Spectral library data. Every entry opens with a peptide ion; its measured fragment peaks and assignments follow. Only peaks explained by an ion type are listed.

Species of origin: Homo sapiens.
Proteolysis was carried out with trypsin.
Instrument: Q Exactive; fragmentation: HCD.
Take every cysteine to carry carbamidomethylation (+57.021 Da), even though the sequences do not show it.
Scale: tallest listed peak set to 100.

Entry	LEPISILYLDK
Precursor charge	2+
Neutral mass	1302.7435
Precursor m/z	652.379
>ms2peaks
102.0551 ... 5 (immonium E),
129.1021 ... 5 (y1-H2O+),
130.0860 ... 3 (y1-NH3+),
136.0754 ... 4 (immonium Y),
147.1125 ... 6 (y1+),
173.1282 ... 3 (int. IS-CO),
183.1488 ... 70 (int. PI-CO),
201.1231 ... 5 (int. IS),
211.1438 ... 22 (int. PI),
215.1387 ... 43 (a2+),
243.1335 ... 21 (b2+),
244.1288 ... 1 (y2-H2O+),
249.1596 ... 2 (int. LY-CO),
262.1393 ... 11 (y2+),
277.1542 ... 4 (int. LY),
280.1652 ... 5 (int. PIS-H2O),
296.1964 ... 2 (int. ISI-H2O),
298.1756 ... 11 (int. PIS),
314.2069 ... 9 (int. ISI),
340.1859 ... 2 (b3+),
375.2230 ... 11 (y3+),
390.2379 ... 2 (int. ILY),
392.1801 ... 2 (int. YLD),
411.2594 ... 8 (int. PISI),
427.2916 ... 1 (int. ISIL),
477.2697 ... 8 (int. SILY),
505.2638 ... 3 (int. LYLD),
522.3113 ... 3 (y9-H2O++),
524.3430 ... 7 (int. PISIL),
531.3144 ... 24 (y9++),
538.2858 ... 22 (y4+),
687.4068 ... 7 (int. PISILY),
764.4528 ... 12 (y6+),
833.4756 ... 2 (y7-H2O+),
851.4840 ... 100 (y7+),
964.5688 ... 24 (y8+),
1043.6050 ... 1 (y9-H2O+),
1061.6208 ... 42 (y9+),
1172.6550 ... 2 (y10-H2O+)
Reliability: 0.99

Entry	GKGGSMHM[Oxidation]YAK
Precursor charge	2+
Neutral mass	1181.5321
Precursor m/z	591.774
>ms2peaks
110.0712 ... 3 (immonium H),
129.1021 ... 100 (y1-H2O+),
130.0861 ... 6 (y1-NH3+),
147.1125 ... 14 (y1+),
169.0971 ... 10 (b2-NH3+),
186.1235 ... 29 (b2+),
218.1497 ... 9 (y2+),
225.1342 ... 3 (b3-H2O+),
243.1446 ... 3 (b3+),
381.2128 ... 7 (y3+),
401.6688 ... 4 (b8++),
442.1877 ... 4 (y7++),
464.2491 ... 6 (y4-CH4SO+),
467.2144 ... 8 (y9-CH4SO++),
483.2011 ... 3 (b9++),
499.2136 ... 12 (y9++),
518.7205 ... 3 (b10++),
528.2473 ... 9 (y4+),
531.2618 ... 3 (y10-CH4SO++),
559.7729 ... 23 (parent-CH4SO++),
563.2615 ... 5 (y10++),
582.7659 ... 3 (parent-H2O++),
601.3066 ... 5 (y5-CH4SO+),
627.3022 ... 2 (a7+),
655.2927 ... 4 (b7+),
665.3051 ... 8 (y5+),
732.3477 ... 3 (y6-CH4SO+),
738.3337 ... 3 (b8-CH4SO+),
796.3450 ... 4 (y6+),
802.3321 ... 2 (b8+),
819.3789 ... 3 (y7-CH4SO+),
876.4039 ... 6 (y8-CH4SO+),
883.3801 ... 4 (y7+),
901.3929 ... 3 (b9-CH4SO+),
933.4219 ... 45 (y9-CH4SO+),
940.3981 ... 6 (y8+),
972.4319 ... 7 (b10-CH4SO+),
979.4103 ... 3 (y9-H2O+),
997.4208 ... 37 (y9+),
1036.4312 ... 3 (b10+)
Reliability: 0.99

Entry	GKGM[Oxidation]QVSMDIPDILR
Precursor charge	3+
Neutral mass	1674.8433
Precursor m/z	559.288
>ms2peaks
104.0530 ... 6 (immonium M),
175.1189 ... 12 (y1+),
186.1233 ... 4 (b2+),
191.0843 ... 3 (int. SM-CO),
213.0868 ... 7 (int. PD),
219.0797 ... 4 (int. SM),
247.0747 ... 4 (int. MD),
271.1761 ... 2 (y2-NH3+),
288.2027 ... 4 (y2+),
307.1866 ... 32 (y5++),
326.1688 ... 4 (int. DIP),
333.1217 ... 2 (int. GM[Oxidation]Q),
334.1062 ... 8 (int. SMD),
401.2867 ... 23 (y3+),
432.1903 ... 2 (int. GM[Oxidation]QV),
501.2126 ... 2 (b5-NH3+),
516.3133 ... 19 (y4+),
518.2360 ... 3 (b5+),
553.3048 ... 3 (b6-CH4SO+),
595.3536 ... 3 (y5-H2O+),
596.3379 ... 4 (y5-NH3+),
613.3654 ... 100 (y5+),
617.3067 ... 8 (b6+),
686.3260 ... 2 (b7-H2O+),
704.3386 ... 9 (b7+),
726.4483 ... 9 (y6+),
835.3774 ... 3 (b8+),
841.4761 ... 10 (y7+),
886.4064 ... 11 (b9-CH4SO+),
950.4047 ... 29 (b9+),
972.5157 ... 3 (y8+),
999.4890 ... 3 (b10-CH4SO+),
1059.5438 ... 3 (y9+),
1063.4889 ... 2 (b10+)
Reliability: 0.99

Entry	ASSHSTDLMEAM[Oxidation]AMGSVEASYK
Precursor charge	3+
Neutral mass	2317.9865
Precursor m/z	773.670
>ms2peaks
102.0552 ... 15 (immonium E),
104.0530 ... 24 (immonium M),
110.0714 ... 23 (immonium H),
129.1021 ... 39 (y1-H2O+),
130.0862 ... 8 (y1-NH3+),
136.0754 ... 16 (immonium Y),
147.1125 ... 16 (y1+),
191.0846 ... 8 (int. AM[Oxidation]-CO),
219.0796 ... 17 (int. AM[Oxidation]),
261.0901 ... 9 (int. ME),
290.1169 ... 8 (int. AM[Oxidation]A),
310.1757 ... 8 (y2+),
397.2076 ... 16 (y3+),
465.7009 ... 8 (b9++),
468.2447 ... 18 (y4+),
530.2227 ... 34 (b10++),
556.7352 ... 6 (b11-H2O++),
565.7412 ... 26 (b11++),
597.2867 ... 17 (y5+),
639.2581 ... 8 (b12++),
686.2728 ... 22 (b7+),
696.3542 ... 10 (y6+),
781.3422 ... 8 (b8-H2O+),
783.3848 ... 15 (y7+),
799.3559 ... 51 (b8+),
822.3956 ... 8 (y8-H2O+),
840.4073 ... 100 (y8+),
912.3827 ... 6 (b9-H2O+),
930.3956 ... 32 (b9+),
971.4479 ... 57 (y9+),
1042.4855 ... 54 (y10+),
1059.4377 ... 34 (b10+),
1125.5192 ... 9 (y11-CH4SO+),
1130.4741 ... 27 (b11+),
1189.5177 ... 10 (y11+)
Reliability: 0.99

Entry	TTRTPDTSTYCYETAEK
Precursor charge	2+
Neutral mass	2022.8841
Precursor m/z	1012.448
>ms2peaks
129.1021 ... 38 (y1-H2O+),
130.0861 ... 25 (y1-NH3+),
136.0755 ... 24 (immonium Y),
147.1126 ... 56 (y1+),
173.0912 ... 10 (int. TA),
258.1444 ... 43 (y2-H2O+),
276.1550 ... 50 (y2+),
324.1007 ... 13 (int. YC),
347.1920 ... 47 (y3+),
359.2027 ... 21 (b3+),
448.2393 ... 90 (y4+),
453.1407 ... 10 (int. CYE),
460.2513 ... 23 (b4+),
577.2827 ... 26 (y5+),
642.7792 ... 14 (b11++),
672.3297 ... 88 (b6+),
724.3088 ... 11 (b12++),
740.3447 ... 21 (y6+),
773.3753 ... 15 (b7+),
788.8325 ... 14 (b13++),
830.3460 ... 23 (b14-H2O++),
839.3557 ... 14 (b14++),
860.4088 ... 18 (b8+),
865.8682 ... 11 (b15-H2O++),
900.3746 ... 27 (y7+),
961.4566 ... 33 (b9+),
1003.4410 ... 100 (parent-H2O++),
1063.4342 ... 15 (y8+),
1096.5215 ... 16 (a10+),
1124.5184 ... 61 (b10+),
1164.4760 ... 10 (y9+),
1251.5222 ... 11 (y10+),
1256.5476 ... 9 (a11+),
1284.5504 ... 52 (b11+),
1352.5659 ... 55 (y11+),
1419.6194 ... 19 (a12+),
1447.6125 ... 36 (b12+),
1548.6605 ... 17 (a13+),
1564.6427 ... 30 (y13+),
1576.6559 ... 81 (b13+),
1677.7037 ... 28 (b14+),
1720.7430 ... 13 (a15+),
1748.7377 ... 41 (b15+),
1877.7881 ... 35 (b16+)
Reliability: 0.99

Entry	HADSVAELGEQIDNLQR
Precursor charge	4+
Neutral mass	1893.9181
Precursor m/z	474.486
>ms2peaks
101.0712 ... 19 (immonium Q),
102.0552 ... 36 (immonium E),
110.0714 ... 28 (immonium H),
159.0762 ... 15 (int. AD-CO),
171.1126 ... 7 (int. VA),
173.0921 ... 7 (int. AE-CO),
175.1188 ... 38 (y1+),
181.1079 ... 6 (a2+),
187.0712 ... 33 (int. AD),
201.0869 ... 19 (int. AE),
209.1031 ... 23 (b2+),
230.0768 ... 6 (int. DN),
240.0969 ... 8 (int. EQ-H2O),
258.1081 ... 7 (int. EQ),
286.1509 ... 12 (y2-NH3+),
297.1191 ... 6 (int. GEQ-H2O),
300.1557 ... 9 (int. VAE),
303.1772 ... 31 (y2+),
306.1187 ... 14 (b3-H2O+),
315.1294 ... 20 (int. GEQ),
324.1300 ... 13 (b3+),
393.1510 ... 20 (b4-H2O+),
411.1613 ... 36 (b4+),
416.2605 ... 21 (y3+),
428.2131 ... 10 (int. LGEQ),
434.7345 ... 11 (y7-H2O++),
482.2343 ... 14 (a5+),
492.2189 ... 41 (b5-H2O+),
510.2294 ... 44 (b5+),
513.2729 ... 8 (y4-NH3+),
530.3033 ... 58 (y4+),
563.2562 ... 7 (b6-H2O+),
581.2666 ... 46 (b6+),
628.3027 ... 18 (y5-NH3+),
645.3300 ... 100 (y5+),
682.3136 ... 6 (a7+),
692.2975 ... 9 (b7-H2O+),
710.3084 ... 69 (b7+),
741.3847 ... 6 (y6-NH3+),
758.4136 ... 39 (y6+),
823.3944 ... 13 (b8+),
869.4471 ... 12 (y7-NH3+),
880.4133 ... 9 (b9+),
886.4708 ... 21 (y7+),
1009.4539 ... 6 (b10+),
1072.5350 ... 19 (y9+)
Reliability: 0.99